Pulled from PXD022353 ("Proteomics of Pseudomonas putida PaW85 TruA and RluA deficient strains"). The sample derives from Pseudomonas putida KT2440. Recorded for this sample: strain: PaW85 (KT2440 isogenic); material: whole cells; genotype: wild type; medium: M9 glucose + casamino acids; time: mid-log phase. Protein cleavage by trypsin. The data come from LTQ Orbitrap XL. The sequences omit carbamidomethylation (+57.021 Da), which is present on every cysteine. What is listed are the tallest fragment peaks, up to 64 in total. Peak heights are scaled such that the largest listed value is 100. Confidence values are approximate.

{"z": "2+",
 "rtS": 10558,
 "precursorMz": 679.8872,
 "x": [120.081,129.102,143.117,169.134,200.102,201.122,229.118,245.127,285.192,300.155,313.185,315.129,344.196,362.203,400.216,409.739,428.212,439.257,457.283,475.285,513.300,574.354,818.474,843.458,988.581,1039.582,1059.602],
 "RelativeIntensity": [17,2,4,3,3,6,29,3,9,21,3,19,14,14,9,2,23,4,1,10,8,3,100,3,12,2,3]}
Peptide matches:
#1 LDAAGIPFVINTK - 0.99
PTMs: none
Mass error: -0.5 ppm
Matched intensity: 89%
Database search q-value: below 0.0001
Taxon: Pseudomonas putida
Stretches of unproven order: L1-D2, P7-F8, N11-K13
Peaks accounted for:
120.081	Imm-F
129.102	y1-H2O
200.102	int(AAG)
201.122	a2
229.118	b2
245.127	int(PF)
300.155	b3
313.185	int(AAGI)
315.129	int(DAAG)
344.196	y3-H2O
362.203	y3
400.216	a5
409.739	y7++
428.212	b5
457.283	int(IPFV)
475.285	y4
574.354	y5
818.474	y7
988.581	y9